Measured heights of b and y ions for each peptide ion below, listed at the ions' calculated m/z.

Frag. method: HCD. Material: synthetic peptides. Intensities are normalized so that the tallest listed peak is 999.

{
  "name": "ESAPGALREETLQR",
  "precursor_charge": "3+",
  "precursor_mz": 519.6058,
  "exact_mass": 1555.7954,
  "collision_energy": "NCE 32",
  "mass": [175.119, 217.082, 303.178, 416.262, 466.251, 517.309, 522.793, 558.312, 586.823, 635.349, 646.352, 670.868, 714.384, 775.394],
  "h": [42, 25, 10, 13, 19, 34, 108, 107, 697, 999, 15, 183, 88, 20],
  "ann": ["y1", "b2", "y2", "y3", "y7++", "y4", "y8++", "y9++", "y10++", "y11++", "y5", "y12++", "y13++", "y6"]
}

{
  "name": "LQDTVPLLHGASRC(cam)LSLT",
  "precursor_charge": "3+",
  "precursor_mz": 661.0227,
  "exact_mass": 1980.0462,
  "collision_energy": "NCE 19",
  "mass": [120.066, 233.150, 242.150, 357.177, 458.225, 509.290, 551.277, 557.293, 573.319, 607.819, 664.361, 712.888, 762.422, 812.946, 831.443, 870.459, 874.959, 931.501, 934.488, 964.488, 1017.573, 1101.547],
  "h": [17, 6, 368, 72, 17, 12, 24, 29, 5, 5, 4, 254, 48, 137, 8, 999, 14, 23, 49, 23, 12, 12],
  "ann": ["y1", "y2", "b2", "b3", "b4", "b9++", "y10++", "b5", "b11++", "y11++", "y12++", "y13++", "y14++", "y15++", "b15++", "y16++", "b16++", "b17++", "y17++", "y9", "b9", "y10"]
}

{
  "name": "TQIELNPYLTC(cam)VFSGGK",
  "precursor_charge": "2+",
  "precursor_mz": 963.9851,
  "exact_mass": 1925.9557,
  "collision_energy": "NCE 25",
  "mass": [147.113, 204.134, 230.114, 261.156, 343.198, 348.188, 472.240, 495.256, 585.324, 594.325, 614.805, 671.827, 699.367, 728.369, 754.355, 792.890, 796.420, 849.432, 855.403, 959.483, 968.487, 1072.567, 1131.550, 1173.615, 1228.603, 1342.646, 1432.714, 1455.730, 1579.782, 1584.773, 1697.857],
  "h": [8, 13, 496, 50, 220, 86, 319, 100, 201, 31, 40, 12, 196, 6, 83, 3, 13, 42, 185, 11, 89, 26, 57, 10, 999, 394, 7, 126, 6, 118, 79],
  "ann": ["y1", "y2", "b2", "y3", "b3", "y4", "b4", "y5", "b5", "y6", "y11++", "y12++", "b6", "y13++", "y7", "y14++", "b7", "y15++", "y8", "b8", "y9", "b9", "y10", "b10", "y11", "y12", "b12", "y13", "b13", "y14", "y15"]
}

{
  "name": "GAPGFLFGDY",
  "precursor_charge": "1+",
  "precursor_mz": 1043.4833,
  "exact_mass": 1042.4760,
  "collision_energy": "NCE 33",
  "mass": [182.081, 226.119, 283.140, 297.108, 354.130, 430.208, 501.198, 543.293, 614.282, 690.361, 747.382, 761.350, 862.409, 915.425, 986.462],
  "h": [130, 45, 158, 166, 109, 460, 271, 385, 174, 148, 42, 40, 20, 999, 12],
  "ann": ["y1", "b3", "b4", "y2", "y3", "b5", "y4", "b6", "y5", "b7", "b8", "y6", "b9", "y8", "y9"]
}

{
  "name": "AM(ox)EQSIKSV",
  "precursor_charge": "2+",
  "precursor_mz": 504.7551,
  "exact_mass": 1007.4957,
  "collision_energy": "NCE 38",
  "mass": [118.086, 205.118, 219.080, 333.213, 348.122, 446.297, 469.237, 476.181, 533.329, 563.213, 661.388, 676.297, 790.430, 891.424, 937.466],
  "h": [218, 656, 781, 999, 254, 118, 13, 55, 187, 68, 83, 15, 164, 8, 10],
  "ann": ["y1", "y2", "b2", "y3", "b3", "y4", "y8++", "b4", "y5", "b5", "y6", "b6", "y7", "b8", "y8"]
}

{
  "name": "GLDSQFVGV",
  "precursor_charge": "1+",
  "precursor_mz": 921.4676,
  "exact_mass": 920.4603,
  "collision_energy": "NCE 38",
  "mass": [118.086, 171.113, 175.108, 274.176, 286.140, 373.172, 501.230, 648.299],
  "h": [23, 999, 84, 38, 878, 405, 136, 71],
  "ann": ["y1", "b2", "y2", "y3", "b3", "b4", "b5", "b6"]
}

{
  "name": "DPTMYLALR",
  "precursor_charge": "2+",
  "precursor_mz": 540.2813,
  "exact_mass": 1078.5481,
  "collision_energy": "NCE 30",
  "mass": [175.119, 213.087, 288.203, 314.135, 318.197, 359.240, 383.718, 434.241, 445.175, 472.324, 482.768, 608.238, 635.388, 721.323, 766.428, 867.476],
  "h": [84, 170, 67, 343, 26, 195, 20, 4, 59, 357, 159, 52, 999, 15, 606, 504],
  "ann": ["y1", "b2", "y2", "b3", "y5++", "y3", "y6++", "y7++", "b4", "y4", "y8++", "b5", "y5", "b6", "y6", "y7"]
}

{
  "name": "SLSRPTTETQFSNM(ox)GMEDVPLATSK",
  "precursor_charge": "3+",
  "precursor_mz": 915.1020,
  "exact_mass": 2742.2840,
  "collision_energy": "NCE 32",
  "mass": [147.113, 201.123, 234.145, 335.193, 406.230, 444.257, 616.366, 715.435, 830.462, 872.447, 959.504, 973.495, 1101.553, 1147.566, 1248.622],
  "h": [81, 57, 217, 302, 171, 71, 999, 96, 150, 193, 78, 165, 354, 72, 91],
  "ann": ["y1", "b2", "y2", "y3", "y4", "b4", "y6", "y7", "y8", "b8", "y9", "b9", "b10", "y11", "b11"]
}

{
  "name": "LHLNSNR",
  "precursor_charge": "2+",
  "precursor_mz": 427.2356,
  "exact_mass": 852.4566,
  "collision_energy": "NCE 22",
  "mass": [175.119, 251.150, 364.234, 370.694, 376.194, 490.237, 603.321],
  "h": [61, 666, 144, 818, 30, 275, 999],
  "ann": ["y1", "b2", "b3", "y6++", "y3", "y4", "y5"]
}